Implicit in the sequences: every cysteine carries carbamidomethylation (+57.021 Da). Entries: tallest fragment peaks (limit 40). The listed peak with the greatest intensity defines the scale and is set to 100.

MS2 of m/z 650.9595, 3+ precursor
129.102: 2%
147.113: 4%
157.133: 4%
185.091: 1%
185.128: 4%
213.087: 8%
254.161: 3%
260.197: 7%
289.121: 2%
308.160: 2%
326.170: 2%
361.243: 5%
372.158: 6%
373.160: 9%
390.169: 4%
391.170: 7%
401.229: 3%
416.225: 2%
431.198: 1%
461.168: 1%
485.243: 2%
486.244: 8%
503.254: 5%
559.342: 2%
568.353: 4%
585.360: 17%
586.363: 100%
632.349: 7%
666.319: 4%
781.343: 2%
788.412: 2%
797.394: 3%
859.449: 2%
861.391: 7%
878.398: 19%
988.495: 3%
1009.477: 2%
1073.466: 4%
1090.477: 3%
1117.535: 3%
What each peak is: {"y4": 416.225, "y5 +S": 503.254, "y6 +Y": 666.319, "y7 +D": 781.343, "y8 +P": 878.398, "y10 +PD": 1090.477, "b2 +RP": 254.161, "b3 +F": 401.229, "b7": 861.391, "b7^2": 431.198, "b9 +PD": 1073.466, "y5-H2O": 485.243, "b7-CH4SO": 797.394, "b9-CH4SO": 1009.477, "internal PM[+15.9949]TD": 461.168}
Interpretation: RPFPM[+15.9949]TDPDPDYSGPSR
P(correct): 99%
Mods: oxidation on M5; Theoretical neutral mass: 1949.8578 Da; Error: -0.6 ppm; Intensity explained: 22%; Cleavages seen: 8 of 16; Source protein: Nucleolin isoform X1 (LOC107824244, A0A1S4CZC8); Order taken from the database: R1-P2, P4-D7, P8-D9, G14-R17

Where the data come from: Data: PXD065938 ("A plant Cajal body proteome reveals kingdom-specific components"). Sample from Nicotiana benthamiana. The sample: material: leaf nuclear fractions and isolated Cajal bodies; extract: fluorescence-activated sorted nuclei and particles, crosslink reversed; method: label-free, Orbitrap Exploris 480, top20 HCD; pooled peak list. Protein cleavage by trypsin. Fragments with a clear isotope pattern were recalculated as singly charged ions.